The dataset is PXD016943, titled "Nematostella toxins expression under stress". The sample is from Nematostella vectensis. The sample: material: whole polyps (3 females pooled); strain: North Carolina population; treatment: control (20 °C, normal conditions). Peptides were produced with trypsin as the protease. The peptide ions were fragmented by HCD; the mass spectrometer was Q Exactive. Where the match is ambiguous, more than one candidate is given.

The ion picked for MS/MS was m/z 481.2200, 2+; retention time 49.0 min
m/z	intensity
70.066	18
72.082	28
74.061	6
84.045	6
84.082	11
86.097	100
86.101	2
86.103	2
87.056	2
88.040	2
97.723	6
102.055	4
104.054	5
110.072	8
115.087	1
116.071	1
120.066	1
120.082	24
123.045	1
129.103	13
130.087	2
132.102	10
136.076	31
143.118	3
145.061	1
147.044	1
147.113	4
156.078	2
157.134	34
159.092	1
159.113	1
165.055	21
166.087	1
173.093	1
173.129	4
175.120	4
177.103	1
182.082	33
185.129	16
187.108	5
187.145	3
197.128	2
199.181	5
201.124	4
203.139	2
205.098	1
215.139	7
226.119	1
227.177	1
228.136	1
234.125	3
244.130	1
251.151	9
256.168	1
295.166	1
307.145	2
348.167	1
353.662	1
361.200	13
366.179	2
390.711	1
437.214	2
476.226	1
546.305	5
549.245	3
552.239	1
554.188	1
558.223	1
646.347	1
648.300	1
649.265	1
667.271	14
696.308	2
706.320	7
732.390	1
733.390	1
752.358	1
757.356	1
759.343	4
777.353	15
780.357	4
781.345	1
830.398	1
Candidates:
1. LHDADDLY	almost certain
Calculated mass: 960.4189 Da
Share of listed intensity explained: 38%
Source protein: Spectrin beta chain (NEMVEDRAFT_v1g165235, A7S1C0)
Protein's organism: Nematostella vectensis
Precursor neutral mass: 960.425 Da
Peak assignments: L/I immonium at 86.097, D immonium at 88.040, H immonium at 110.072, Y immonium at 136.076, y1 at 182.082, b2 at 251.151, y2 at 295.166, b3-H2O at 348.167, b3 at 366.179, b4 at 437.214, b5 at 552.239, b6-H2O at 649.265, b6 at 667.271, a7 at 752.358, b7 at 780.357